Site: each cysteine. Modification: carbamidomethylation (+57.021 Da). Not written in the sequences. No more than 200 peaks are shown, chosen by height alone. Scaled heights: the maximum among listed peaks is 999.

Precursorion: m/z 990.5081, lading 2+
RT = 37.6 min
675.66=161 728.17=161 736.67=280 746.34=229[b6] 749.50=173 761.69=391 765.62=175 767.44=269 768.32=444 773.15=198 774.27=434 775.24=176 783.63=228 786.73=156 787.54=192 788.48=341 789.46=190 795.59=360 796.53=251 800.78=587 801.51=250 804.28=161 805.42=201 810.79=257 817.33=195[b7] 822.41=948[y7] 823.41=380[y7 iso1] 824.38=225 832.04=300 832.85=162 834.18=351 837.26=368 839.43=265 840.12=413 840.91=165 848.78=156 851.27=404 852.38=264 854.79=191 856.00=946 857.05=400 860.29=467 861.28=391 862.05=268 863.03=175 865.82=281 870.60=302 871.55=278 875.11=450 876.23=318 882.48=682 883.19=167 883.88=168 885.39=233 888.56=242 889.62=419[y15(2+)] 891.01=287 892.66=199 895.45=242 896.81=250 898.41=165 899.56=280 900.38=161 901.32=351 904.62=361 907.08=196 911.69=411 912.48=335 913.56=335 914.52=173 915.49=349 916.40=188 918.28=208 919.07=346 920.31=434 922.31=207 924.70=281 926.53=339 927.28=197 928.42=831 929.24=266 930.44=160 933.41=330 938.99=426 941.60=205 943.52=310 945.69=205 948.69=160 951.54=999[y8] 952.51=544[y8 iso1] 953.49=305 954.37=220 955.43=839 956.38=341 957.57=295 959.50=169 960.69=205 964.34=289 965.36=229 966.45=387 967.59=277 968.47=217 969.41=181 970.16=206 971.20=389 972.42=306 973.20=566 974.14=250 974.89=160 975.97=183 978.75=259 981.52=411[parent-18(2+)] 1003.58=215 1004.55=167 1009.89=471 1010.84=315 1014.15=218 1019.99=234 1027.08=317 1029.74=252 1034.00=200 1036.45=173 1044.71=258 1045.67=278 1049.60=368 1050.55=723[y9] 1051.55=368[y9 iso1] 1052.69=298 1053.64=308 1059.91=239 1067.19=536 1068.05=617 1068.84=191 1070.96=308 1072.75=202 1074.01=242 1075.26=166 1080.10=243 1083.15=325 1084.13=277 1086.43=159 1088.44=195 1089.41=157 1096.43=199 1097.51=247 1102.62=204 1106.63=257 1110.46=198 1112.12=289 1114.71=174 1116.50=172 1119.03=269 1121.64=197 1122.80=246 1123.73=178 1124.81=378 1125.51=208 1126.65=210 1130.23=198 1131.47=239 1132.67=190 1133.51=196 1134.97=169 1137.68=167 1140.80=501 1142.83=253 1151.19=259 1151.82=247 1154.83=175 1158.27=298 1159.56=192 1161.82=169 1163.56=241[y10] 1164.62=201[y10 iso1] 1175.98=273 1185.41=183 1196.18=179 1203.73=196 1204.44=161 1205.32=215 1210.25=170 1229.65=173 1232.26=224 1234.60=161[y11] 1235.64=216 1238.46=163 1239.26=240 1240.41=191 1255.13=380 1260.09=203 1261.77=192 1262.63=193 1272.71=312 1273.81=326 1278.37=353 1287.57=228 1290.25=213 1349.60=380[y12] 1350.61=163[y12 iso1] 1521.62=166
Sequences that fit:
1. TTEWIDALVEPHQEALK (90%)
Molecular formula: C89H138N22O29
Precursor mass error: +0.8 ppm
Matched intensity: 11%
Bonds covered: 7 of 16
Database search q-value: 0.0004
Protein's organism: Equus caballus
Precursor neutral mass: 1979.002 Da

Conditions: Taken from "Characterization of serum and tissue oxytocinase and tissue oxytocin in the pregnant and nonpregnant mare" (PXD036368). The sample material stems from Equus caballus. The sample was digested using trypsin. Spectra were acquired on Orbitrap Fusion. Fragments were measured at unit resolution, so match them within 0.5 m/z.